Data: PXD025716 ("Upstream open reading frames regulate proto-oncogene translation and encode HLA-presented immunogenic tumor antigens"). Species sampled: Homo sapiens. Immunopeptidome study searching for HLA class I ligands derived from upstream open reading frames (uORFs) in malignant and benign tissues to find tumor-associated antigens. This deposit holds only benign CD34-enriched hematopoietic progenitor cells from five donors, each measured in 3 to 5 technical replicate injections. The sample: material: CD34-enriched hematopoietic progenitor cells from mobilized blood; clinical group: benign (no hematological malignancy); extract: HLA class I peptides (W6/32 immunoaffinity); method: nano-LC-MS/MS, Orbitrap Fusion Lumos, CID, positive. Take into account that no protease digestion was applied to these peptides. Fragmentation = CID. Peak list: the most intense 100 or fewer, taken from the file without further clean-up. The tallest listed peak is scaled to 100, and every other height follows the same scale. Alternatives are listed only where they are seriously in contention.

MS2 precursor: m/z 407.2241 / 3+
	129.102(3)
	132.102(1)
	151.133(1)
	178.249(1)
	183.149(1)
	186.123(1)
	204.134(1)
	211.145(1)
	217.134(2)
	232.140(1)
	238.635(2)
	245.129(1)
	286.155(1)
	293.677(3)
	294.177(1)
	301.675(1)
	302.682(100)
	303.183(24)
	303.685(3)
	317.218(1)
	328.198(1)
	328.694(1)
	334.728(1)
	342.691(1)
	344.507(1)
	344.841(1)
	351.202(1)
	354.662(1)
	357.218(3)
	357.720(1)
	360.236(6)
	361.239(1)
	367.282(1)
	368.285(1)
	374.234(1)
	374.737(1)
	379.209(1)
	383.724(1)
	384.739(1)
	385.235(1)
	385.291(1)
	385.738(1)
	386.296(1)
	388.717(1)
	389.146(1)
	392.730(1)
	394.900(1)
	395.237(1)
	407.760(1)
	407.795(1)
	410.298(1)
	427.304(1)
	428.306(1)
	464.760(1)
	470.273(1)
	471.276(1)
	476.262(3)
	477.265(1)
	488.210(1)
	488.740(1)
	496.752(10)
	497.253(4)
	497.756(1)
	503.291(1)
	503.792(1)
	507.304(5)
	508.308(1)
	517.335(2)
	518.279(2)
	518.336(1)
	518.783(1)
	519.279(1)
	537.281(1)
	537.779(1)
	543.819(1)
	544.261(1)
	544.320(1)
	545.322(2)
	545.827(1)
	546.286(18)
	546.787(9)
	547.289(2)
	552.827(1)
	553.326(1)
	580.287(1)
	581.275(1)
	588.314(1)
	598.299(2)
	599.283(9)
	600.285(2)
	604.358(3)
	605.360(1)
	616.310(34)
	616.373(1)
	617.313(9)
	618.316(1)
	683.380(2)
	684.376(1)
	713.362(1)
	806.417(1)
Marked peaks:
y3 +GRK	360.236
y4 +F	507.304
y5 +P	604.358
y5^2	302.682
y7 +SD	806.417
y8^2 +W	496.752
y9^2 +V	546.286
b5	616.310
b6 +P	713.362
b9^2 +FGR	537.281
y1-18	129.102
b2-17	211.145
b5-18	598.299
b5-17	599.283
a5	588.314
internal PF-28	217.134
internal PF	245.129
internal VW	286.155
internal WSD	389.146
y5^2 13C	303.183
y5^2 13C2	303.685
y3 13C	361.239
y8^2 13C	497.253
y8^2 13C2	497.756
y4 13C	508.308
b9^2 13C	537.779
y9^2 13C	546.787
y9^2 13C2	547.289
b5-17 13C	600.285
y5 13C	605.360
b5 13C	617.313
b5 13C2	618.316
Candidate: KVWSDPFGRK - 99%
Modified residues: none | Elemental formula: C57H86N16O14 | Theoretical neutral mass: 1218.6509 Da | Mass error: -0.4 ppm | Matched intensity: 80% | Bond coverage: 7 of 9 | From protein: Small integral membrane protein 20 (SMIM20, Q8N5G0) | Observed mass: 1218.650 Da